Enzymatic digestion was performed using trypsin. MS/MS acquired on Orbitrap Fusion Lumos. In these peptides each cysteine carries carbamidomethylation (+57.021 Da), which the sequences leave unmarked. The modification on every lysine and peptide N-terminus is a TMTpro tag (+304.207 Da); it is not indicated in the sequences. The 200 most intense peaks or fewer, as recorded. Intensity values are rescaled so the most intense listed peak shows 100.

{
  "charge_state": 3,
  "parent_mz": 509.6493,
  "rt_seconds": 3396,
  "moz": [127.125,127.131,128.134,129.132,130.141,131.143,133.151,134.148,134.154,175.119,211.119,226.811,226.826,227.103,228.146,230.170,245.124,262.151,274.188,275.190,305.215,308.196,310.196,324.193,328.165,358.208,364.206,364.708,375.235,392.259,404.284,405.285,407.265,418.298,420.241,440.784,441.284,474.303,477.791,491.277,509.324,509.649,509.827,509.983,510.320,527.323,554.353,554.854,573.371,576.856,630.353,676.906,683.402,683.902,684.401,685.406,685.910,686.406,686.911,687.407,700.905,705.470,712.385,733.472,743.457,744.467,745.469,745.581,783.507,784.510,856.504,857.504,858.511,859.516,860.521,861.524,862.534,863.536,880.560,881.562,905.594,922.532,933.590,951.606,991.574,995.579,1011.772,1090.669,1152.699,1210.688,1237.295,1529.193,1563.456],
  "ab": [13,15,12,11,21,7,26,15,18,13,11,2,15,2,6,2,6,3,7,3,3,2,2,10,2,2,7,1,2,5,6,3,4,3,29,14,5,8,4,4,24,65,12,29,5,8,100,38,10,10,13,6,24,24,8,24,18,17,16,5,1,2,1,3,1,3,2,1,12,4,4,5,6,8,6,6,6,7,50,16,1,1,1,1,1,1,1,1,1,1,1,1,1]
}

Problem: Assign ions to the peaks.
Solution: y1 +R = 175.119, y2 +S = 262.151, y3 +I = 375.235, y4 +V = 474.303, y5 +V = 573.371, y7 +PL = 783.507, y7²⁺ = 392.259, y8 +P = 880.560, y8²⁺ = 440.784, y10²⁺ +AR = 554.353, b1 +D = 420.241, b2 +A = 491.277, b3²⁺ +R = 324.193, b6²⁺ +PPL = 477.791, b7²⁺ +V = 527.323, b8 +V = 1152.699, b8²⁺ = 576.856, y2-NH3 = 245.124, y3-NH3 = 358.208, y8-NH3 = 863.536, y10-NH3 = 1090.669, b3-NH3 = 630.353, b4-NH3²⁺ = 364.206, precursor³⁺ = 509.649, int. AR = 228.146, int. PPL = 308.196, int. PPLV = 407.265, tag ion = 305.215, tag reporter = 127.125, tag reporter = 127.131, tag reporter = 128.134, tag reporter = 129.132, tag reporter = 130.141, tag reporter = 131.143, tag reporter = 133.151, tag reporter = 134.148, tag reporter = 134.154, b4-NH3²⁺ M+1 = 364.708, y8²⁺ M+1 = 441.284, precursor³⁺ M+1 = 509.983, precursor³⁺ M+2 = 510.320, y10²⁺ M+1 = 554.854, y7 M+1 = 784.510, y8 M+1 = 881.562

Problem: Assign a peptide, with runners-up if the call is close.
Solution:
  DARPPLVVISR - almost certain

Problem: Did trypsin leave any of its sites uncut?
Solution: Zero.

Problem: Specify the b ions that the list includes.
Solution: b1, b2, b3, b6, b7 and b8.